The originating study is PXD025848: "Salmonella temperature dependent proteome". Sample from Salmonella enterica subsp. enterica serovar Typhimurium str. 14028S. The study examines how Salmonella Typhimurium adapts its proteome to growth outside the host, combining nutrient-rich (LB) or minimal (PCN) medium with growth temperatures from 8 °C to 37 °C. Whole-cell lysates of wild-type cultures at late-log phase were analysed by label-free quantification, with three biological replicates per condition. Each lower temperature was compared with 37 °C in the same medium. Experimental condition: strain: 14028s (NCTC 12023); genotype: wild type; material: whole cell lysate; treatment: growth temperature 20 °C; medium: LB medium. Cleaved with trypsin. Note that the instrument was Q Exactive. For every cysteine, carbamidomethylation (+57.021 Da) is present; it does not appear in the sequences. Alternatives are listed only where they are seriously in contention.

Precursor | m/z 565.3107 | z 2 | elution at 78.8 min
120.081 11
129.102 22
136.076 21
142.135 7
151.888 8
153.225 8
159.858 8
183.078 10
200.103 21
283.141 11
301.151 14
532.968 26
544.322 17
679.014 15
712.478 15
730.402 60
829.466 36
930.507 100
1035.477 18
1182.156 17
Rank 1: AQTVWQQLR - 99%
Theoretical neutral mass: 1128.6040 Da
Precursor error: +2.5 ppm
Cleavages seen: 4 of 8
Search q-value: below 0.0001
Neutral mass: 1128.607 Da
Order not fixed by the main ion series: A1-Q2, Q6-R9
Marked peaks: 930.507 -> y7, 730.402 -> y5, 829.466 -> y6, 200.103 -> b2, 544.322 -> y4, 301.151 -> b3, 283.141 -> b3-18, 183.078 -> b2-17